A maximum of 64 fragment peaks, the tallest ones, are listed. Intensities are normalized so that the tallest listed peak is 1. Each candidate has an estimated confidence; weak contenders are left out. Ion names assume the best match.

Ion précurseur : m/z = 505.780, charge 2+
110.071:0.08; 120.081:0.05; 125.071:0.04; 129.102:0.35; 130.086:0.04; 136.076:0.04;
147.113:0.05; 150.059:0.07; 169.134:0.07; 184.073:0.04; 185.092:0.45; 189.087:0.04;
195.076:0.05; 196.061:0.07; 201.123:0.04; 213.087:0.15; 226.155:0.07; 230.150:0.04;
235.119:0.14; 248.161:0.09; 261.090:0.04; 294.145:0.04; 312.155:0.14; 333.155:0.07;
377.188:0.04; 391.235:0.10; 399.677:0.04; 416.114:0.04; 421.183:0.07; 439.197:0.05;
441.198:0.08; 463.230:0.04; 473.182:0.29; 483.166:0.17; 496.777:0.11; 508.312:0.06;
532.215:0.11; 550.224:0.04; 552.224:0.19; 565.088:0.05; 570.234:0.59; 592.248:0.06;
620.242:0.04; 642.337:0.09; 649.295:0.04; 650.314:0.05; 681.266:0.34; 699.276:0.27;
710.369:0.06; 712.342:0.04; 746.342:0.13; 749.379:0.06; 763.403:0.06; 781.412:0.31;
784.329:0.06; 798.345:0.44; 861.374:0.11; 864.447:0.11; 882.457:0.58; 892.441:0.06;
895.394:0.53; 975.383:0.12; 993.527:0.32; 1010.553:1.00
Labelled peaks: 147.113 -> y1; 248.161 -> y2; 508.312 -> y4; 710.369 -> y6; 781.412 -> y7; 882.457 -> y8; 230.150 -> b2; 650.314 -> b6; 763.403 -> b7; 864.447 -> b8; 129.102 -> y1-H2O; 130.086 -> y1-NH3; 496.777 -> prec-H2O(2+); 1010.553 -> prec; 120.081 -> F immonium
Sequences that fit:
  KTASDFITK (almost certain)
PTMs: none
Calculated monoisotopic mass: 1009.5444 Da
Matched intensity: 32%
Cleavages seen: 7 of 8
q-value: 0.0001
Taxon: Homo sapiens
Observed mass: 1009.545 Da
Probably co-isolated: DPVEPHGEM, charge 2, m/z 505.72; its peaks: 150.059 -> y1; 213.087 -> b2; 312.155 -> b3; 441.198 -> b4; 473.182 -> y4; 570.234 -> y5; 699.276 -> y6; 798.345 -> y7; 861.374 -> b8; 895.394 -> y8

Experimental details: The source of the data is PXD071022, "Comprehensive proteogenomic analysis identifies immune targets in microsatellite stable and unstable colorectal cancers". In terms of species, the sample is from Homo sapiens. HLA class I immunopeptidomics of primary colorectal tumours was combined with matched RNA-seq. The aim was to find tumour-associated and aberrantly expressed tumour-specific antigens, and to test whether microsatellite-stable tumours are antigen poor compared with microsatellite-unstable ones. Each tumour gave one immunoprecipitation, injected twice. Conditions of this sample: material: primary tumor tissue (sigmoid colon); clinical group: colon adenocarcinoma; extract: HLA class I peptides (W6/32 immunoprecipitation). The workflow contained no protease digestion step. Spectrometer: Orbitrap Ascend.